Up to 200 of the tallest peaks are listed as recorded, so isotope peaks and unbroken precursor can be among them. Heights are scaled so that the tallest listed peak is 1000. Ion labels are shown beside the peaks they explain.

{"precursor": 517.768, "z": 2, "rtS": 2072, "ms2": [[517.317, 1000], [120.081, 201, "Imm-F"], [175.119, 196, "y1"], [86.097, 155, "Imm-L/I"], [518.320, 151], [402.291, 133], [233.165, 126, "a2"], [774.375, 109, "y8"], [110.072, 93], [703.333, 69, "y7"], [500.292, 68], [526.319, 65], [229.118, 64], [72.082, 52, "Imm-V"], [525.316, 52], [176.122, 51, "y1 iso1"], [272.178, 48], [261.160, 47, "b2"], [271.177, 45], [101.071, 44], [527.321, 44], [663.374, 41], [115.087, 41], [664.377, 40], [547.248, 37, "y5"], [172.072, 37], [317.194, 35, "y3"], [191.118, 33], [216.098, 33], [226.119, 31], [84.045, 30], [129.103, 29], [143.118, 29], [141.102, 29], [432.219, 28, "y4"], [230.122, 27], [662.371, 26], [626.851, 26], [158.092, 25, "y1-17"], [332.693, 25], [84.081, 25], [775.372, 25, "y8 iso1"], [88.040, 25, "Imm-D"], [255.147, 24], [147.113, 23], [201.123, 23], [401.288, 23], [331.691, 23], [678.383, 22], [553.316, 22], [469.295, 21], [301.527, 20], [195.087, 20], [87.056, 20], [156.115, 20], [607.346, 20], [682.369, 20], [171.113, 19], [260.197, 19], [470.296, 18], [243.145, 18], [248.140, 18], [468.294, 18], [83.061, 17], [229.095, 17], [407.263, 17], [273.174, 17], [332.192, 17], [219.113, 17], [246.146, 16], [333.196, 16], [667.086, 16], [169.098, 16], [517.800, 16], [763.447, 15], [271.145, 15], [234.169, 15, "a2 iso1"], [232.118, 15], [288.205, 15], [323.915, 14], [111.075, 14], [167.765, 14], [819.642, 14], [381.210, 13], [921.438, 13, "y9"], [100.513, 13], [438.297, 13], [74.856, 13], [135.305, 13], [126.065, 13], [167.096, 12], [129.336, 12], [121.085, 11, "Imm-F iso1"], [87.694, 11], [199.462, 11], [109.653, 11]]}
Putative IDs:
1. LFAGVDDAAR (prob. 0.99)
Modified residues: none
Monoisotopic mass: 1033.5193 Da
Intensity explained: 28%
Cleavages seen: 7 of 9
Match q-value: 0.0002
Observed mass: 1033.521 Da
Residues the ladder does not order: G4-V5
Likely also present: NGGEAAEFLK (2+, m/z 518.26): y1 147.113, b2 172.072, b3 229.095, y2 260.197, y3 407.263, y5 607.346, y6 678.383

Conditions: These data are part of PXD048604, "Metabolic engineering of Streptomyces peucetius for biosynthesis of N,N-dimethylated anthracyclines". Sample species: Streptomyces peucetius subsp. caesius. The digestion used trypsin. Acquired on Q Exactive HF with HCD.